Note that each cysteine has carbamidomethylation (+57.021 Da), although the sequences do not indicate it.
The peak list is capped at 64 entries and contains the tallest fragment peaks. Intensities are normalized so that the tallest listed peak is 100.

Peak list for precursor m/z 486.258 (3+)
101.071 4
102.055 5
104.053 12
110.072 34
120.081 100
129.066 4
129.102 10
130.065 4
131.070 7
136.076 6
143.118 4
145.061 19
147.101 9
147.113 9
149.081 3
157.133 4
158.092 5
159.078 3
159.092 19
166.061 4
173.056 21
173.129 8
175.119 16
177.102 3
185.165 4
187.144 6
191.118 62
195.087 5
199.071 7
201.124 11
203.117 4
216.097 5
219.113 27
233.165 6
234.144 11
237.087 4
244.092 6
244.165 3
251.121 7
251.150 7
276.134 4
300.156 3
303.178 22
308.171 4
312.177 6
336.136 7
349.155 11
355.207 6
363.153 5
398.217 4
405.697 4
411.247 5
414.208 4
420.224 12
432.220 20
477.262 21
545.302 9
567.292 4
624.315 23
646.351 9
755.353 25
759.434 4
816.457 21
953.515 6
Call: DGAFIHGLTLEGAR (almost certain, 99%)
PTMs: none | Monoisotopic mass: 1455.7470 Da | Matched intensity: 50% | Bond coverage: 10 of 13 | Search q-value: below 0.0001 | Observed mass: 1455.752 Da | Order taken from the database: D1-G2, F4-I5, G12-A13
Fragment annotation:
175.119	y1
303.178	y3
432.220	y4
545.302	y5
646.351	y6
759.434	y7
816.457	y8
953.515	y9
477.262	y9^2
173.056	b2
244.092	b3
158.092	y1-NH3
414.208	y4-H2O
145.061	a2
216.097	a3
101.071	int GA-CO
129.066	int GA
195.087	int HG
251.150	int IH
276.134	int GAF
300.156	int LEG
308.171	int IHG
398.217	int FIH
102.055	imm E
110.072	imm H
120.081	imm F
Further peaks fit a co-eluting peptide: AFMGFWSK, 2+, precursor 487.23. Ions: y1 147.113, b2 219.113, y2 234.144, y3 420.224, y4 567.292, y5 624.315, y6 755.353

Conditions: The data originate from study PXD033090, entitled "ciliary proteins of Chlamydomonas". Species of origin: Chlamydomonas reinhardtii. Sample details: strain: 21gr (CC-1690, mt+); genotype: wild type; material: cilia. Digestion protease: trypsin. Spectra from Q Exactive HF, fragmentation method HCD.